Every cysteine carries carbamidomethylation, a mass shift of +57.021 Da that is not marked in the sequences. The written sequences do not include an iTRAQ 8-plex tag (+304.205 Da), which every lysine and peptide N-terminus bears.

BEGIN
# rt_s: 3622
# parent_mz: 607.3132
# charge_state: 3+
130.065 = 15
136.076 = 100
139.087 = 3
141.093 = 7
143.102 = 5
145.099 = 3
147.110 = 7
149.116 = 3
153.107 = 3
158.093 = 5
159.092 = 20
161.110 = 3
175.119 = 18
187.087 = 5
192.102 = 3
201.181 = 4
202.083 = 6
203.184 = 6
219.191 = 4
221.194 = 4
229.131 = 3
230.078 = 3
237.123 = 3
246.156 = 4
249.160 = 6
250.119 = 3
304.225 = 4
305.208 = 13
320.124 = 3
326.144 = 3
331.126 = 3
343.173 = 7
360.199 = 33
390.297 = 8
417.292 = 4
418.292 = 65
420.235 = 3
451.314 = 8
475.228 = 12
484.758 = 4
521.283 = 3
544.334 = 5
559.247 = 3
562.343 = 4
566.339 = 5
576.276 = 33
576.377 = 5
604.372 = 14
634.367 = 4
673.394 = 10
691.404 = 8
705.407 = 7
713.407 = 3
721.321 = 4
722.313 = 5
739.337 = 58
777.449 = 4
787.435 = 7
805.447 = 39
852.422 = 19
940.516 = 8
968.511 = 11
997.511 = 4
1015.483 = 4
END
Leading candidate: LWSNYLYTDNAR (99%)
Modifications: only the fixed ones
Elemental formula: C76[13C]7H122N21[15N]O24
Calculated mass: 1818.9208 Da
Precursor error: -1.6 ppm
Cleavages seen: 11 of 11
Measured neutral mass: 1818.918 Da
Stretches of unproven order: none
Assignments:
ion	m/z
y1+	175.119
y2+	246.156
y3+	360.199
y4+	475.228
y5+	576.276
y6+	739.337
y7+	852.422
y8+	1015.483
b1+	418.292
b2+	604.372
b3+	691.404
b4+	805.447
b5+	968.511
y1-NH3+	158.093
y2-NH3+	229.131
y3-NH3+	343.173
y5-NH3+	559.247
y6-H2O+	721.321
y6-NH3+	722.313
b3-H2O+	673.394
b4-H2O+	787.435
a1+	390.297
a2+	576.377
a5+	940.516
internal SN	202.083
internal DN	230.078
internal TDN	331.126
imm(Y)	136.076
imm(W)	159.092

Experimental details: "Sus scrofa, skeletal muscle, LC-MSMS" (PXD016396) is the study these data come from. Origin (species): Sus scrofa domesticus. Sample conditions: run type: fraction series; strain: Duroc x Landrace x Large White crossbred; material: longissimus dorsi skeletal muscle; multiplexed diets: control (1.31% lysine), lysine deficiency (0.83% lysine), lysine rescue, pooled reference; fraction: 10. Protease for the digest: trypsin. How were the spectra acquired? On Orbitrap Fusion, using HCD.